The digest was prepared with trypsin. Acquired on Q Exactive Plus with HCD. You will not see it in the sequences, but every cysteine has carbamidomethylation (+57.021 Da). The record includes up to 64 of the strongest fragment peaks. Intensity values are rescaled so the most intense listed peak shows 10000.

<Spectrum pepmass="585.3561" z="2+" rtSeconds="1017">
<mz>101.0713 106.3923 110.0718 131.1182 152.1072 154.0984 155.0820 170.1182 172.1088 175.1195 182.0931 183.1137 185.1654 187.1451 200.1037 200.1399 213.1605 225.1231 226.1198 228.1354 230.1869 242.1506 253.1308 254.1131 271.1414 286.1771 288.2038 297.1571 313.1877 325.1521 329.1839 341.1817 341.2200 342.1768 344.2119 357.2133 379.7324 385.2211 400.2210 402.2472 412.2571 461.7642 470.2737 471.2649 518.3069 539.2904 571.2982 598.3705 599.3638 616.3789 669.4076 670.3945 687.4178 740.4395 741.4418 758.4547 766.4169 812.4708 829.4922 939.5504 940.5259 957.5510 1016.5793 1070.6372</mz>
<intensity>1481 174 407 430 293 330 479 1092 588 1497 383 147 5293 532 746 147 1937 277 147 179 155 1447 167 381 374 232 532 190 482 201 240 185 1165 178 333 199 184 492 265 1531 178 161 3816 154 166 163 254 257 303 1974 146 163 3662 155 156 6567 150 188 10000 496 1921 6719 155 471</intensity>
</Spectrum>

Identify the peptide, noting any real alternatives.
VLQAAAK[hydroxyisobutyryl]NIR
Confidence in the match: high, 90%

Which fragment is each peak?
y1 175.1195
y2 288.2038
y3 402.2472
y4 616.3789
y5 687.4178
y5++ 344.2119
y6 758.4547
y6++ 379.7324
y7 829.4922
y8 957.5510
y9 1070.6372
b2 213.1605
b3 341.2200
b4 412.2571
y3-NH3 385.2211
y4-H2O 598.3705
y5-NH3 670.3945
y7-NH3 812.4708
y8-NH3 940.5259
a2 185.1654
QA-CO internal 172.1088
QA internal 200.1037
NI-CO internal 200.1399
NI internal 228.1354
LQ internal 242.1506
QAA internal 271.1414
AK[hydroxyisobutyryl] internal 286.1771
LQA internal 313.1877
K[hydroxyisobutyryl]N internal 329.1839
QAAA internal 342.1768
AAK[hydroxyisobutyryl] internal 357.2133
AK[hydroxyisobutyryl]N internal 400.2210
Imm-Q 101.0713

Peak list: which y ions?
y1, y2, y3, y4, y5, y6, y7, y8 and y9.

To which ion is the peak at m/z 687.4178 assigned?
It is y5 at m/z 687.4178: the last 5 residues (AKNIR), charge 1+.